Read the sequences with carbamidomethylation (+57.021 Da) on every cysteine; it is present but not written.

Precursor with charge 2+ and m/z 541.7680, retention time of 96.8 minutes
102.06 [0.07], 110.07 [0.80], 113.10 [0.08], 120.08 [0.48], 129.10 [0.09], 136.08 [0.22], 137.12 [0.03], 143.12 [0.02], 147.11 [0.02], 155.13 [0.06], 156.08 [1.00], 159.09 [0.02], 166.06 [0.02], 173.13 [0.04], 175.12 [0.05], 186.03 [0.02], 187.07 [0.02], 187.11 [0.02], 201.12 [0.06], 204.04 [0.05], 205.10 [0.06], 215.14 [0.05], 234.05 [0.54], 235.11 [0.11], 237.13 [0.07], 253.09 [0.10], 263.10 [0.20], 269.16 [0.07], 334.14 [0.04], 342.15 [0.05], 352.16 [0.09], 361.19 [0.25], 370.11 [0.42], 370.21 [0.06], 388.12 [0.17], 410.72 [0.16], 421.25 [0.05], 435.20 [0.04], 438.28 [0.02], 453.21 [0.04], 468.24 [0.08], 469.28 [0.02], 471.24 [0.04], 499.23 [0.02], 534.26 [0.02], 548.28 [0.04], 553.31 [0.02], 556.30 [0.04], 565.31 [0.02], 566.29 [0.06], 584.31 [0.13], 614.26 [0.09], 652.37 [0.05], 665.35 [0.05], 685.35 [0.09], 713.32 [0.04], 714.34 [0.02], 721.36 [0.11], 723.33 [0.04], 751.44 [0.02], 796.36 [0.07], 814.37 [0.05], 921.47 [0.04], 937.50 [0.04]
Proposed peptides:
  FDVHDVTLH (confidence 0.99)
Mods: none
Mass error: +2.0 ppm
Matched intensity: 61%
Backbone bonds with an ion: 8 of 8
Protein's organism: Homo sapiens
Order taken from the database: none
Interpreted peaks:
102.06 [0.07] (none), 110.07 [0.80] (immonium H), 113.10 [0.08] (none), 120.08 [0.48] (immonium F), 129.10 [0.09] (none), 136.08 [0.22] (none), 137.12 [0.03] (none), 143.12 [0.02] (none), 147.11 [0.02] (none), 155.13 [0.06] (none), 156.08 [1.00] (y1), 159.09 [0.02] (none), 166.06 [0.02] (none), 173.13 [0.04] (int. VT-CO), 175.12 [0.05] (none), 186.03 [0.02] (none), 187.07 [0.02] (none), 187.11 [0.02] (none), 201.12 [0.06] (int. VT), 204.04 [0.05] (none), 205.10 [0.06] (none), 215.14 [0.05] (int. TL), 234.05 [0.54] (none), 235.11 [0.11] (a2), 237.13 [0.07] (int. VH), 253.09 [0.10] (int. HD), 263.10 [0.20] (b2), 269.16 [0.07] (y2), 334.14 [0.04] (none), 342.15 [0.05] (none), 352.16 [0.09] (int. DVH), 361.19 [0.25] (y6 2+), 370.11 [0.42] (none), 370.21 [0.06] (y3), 388.12 [0.17] (none), 410.72 [0.16] (y7 2+), 421.25 [0.05] (none), 435.20 [0.04] (none), 438.28 [0.02] (none), 453.21 [0.04] (int. HDVT), 468.24 [0.08] (y8 2+), 469.28 [0.02] (y4), 471.24 [0.04] (a4), 499.23 [0.02] (b4), 534.26 [0.02] (none), 548.28 [0.04] (none), 553.31 [0.02] (none), 556.30 [0.04] (none), 565.31 [0.02] (none), 566.29 [0.06] (y5-H2O), 584.31 [0.13] (y5), 614.26 [0.09] (b5), 652.37 [0.05] (none), 665.35 [0.05] (none), 685.35 [0.09] (none), 713.32 [0.04] (b6), 714.34 [0.02] (none), 721.36 [0.11] (y6), 723.33 [0.04] (none), 751.44 [0.02] (none), 796.36 [0.07] (b7-H2O), 814.37 [0.05] (b7), 921.47 [0.04] (none), 937.50 [0.04] (none)

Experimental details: The sample was prepared from Homo sapiens. Conditions of this sample: material: formalin-fixed paraffin-embedded tumor tissue; clinical group: diffuse large B-cell lymphoma; mixed: patient tumor and super-SILAC cell line standard; extract: tryptic peptides, strong anion exchange fractionation. Dissociation method: HCD.